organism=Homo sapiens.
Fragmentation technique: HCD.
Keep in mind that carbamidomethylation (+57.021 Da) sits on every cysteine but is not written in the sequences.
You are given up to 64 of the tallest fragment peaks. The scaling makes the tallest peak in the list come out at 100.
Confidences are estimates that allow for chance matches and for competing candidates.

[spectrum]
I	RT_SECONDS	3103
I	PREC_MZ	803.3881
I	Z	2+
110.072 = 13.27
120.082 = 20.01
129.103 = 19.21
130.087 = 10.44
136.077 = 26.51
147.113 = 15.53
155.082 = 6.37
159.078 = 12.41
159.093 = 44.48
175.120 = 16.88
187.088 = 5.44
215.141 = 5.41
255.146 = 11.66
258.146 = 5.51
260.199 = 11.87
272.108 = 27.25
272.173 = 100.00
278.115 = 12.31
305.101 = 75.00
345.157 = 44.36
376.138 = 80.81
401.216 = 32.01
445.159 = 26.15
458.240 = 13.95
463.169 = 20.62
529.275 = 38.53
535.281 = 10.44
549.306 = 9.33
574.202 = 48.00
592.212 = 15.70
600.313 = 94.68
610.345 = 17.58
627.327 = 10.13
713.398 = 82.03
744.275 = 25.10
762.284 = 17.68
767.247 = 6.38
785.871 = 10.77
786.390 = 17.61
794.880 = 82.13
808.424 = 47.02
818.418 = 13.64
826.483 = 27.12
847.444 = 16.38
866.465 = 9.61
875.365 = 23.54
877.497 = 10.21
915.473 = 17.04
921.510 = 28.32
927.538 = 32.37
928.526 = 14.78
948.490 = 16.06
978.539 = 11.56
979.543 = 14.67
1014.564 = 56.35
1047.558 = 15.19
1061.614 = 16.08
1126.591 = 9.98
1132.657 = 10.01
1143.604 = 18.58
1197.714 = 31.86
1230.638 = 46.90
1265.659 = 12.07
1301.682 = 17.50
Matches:
1. (+42.01)-MMASESTLLAQEPR (prob. 99%)
Modifications: acetylation on the N-terminus
Mass error: +4.9 ppm
Protein: Isoleucine--tRNA ligase, mitochondrial (IARS2, Q9NSE4)
Residues: 934-947
Observed mass: 1604.762 Da
Marked peaks: 272.17 [y2]; 600.31 [y5]; 794.88 [precursor-NH3^2+]; 713.40 [y6]; 376.14 [b3]; 305.10 [b2]; 1014.56 [y9]; 574.20 [b5-H2O]; 1230.64 [y11]; 529.28 [y4]; 927.54 [y8]; 401.22 [y3]; 826.48 [y7]; 445.16 [b4-H2O]; 875.37 [b8-H2O]; 463.17 [b4]; 1143.60 [y10]; 762.28 [b7-H2O]; 1301.68 [y12]; 175.12 [y1]; 592.21 [b5]; 159.08 [int(AS)]; 255.15 [y2-NH3]; 215.14 [int(TL)]